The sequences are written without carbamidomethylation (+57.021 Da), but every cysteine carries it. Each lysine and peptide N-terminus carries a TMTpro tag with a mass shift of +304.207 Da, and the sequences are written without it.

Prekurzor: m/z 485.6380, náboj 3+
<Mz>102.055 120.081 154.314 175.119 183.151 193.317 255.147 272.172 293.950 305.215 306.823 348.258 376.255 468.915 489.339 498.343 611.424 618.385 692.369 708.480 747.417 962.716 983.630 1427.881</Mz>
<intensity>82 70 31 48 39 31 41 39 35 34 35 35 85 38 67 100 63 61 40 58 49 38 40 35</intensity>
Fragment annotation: 102.055: immonium E, 175.119: y1, 255.147: y2-NH3, 272.172: y2, 305.215: tag ion, 348.258: a1, 376.255: b1, 489.339: b2, 498.343: y4, 611.424: y5, 618.385: b3, 708.480: y6, 747.417: b4
Best match: ALEEPLLLPR (99%)
Modified residues: only the fixed ones
Elemental formula: C61[13C]7H116N14[15N]2O18
Calculated mass: 1453.8829 Da
Backbone bonds with an ion: 8 of 9
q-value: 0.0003
From protein: Adhesion G protein-coupled receptor L1 (Adgrl1, Q80TR1)
Protein's organism: Mus musculus
Precursor neutral mass: 1453.892 Da

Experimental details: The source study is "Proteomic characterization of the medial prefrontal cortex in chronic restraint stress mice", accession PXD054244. The specimen is from Mus musculus. Experimental condition: material: medial prefrontal cortex. Enzyme: trypsin. MS used: Orbitrap Fusion Lumos.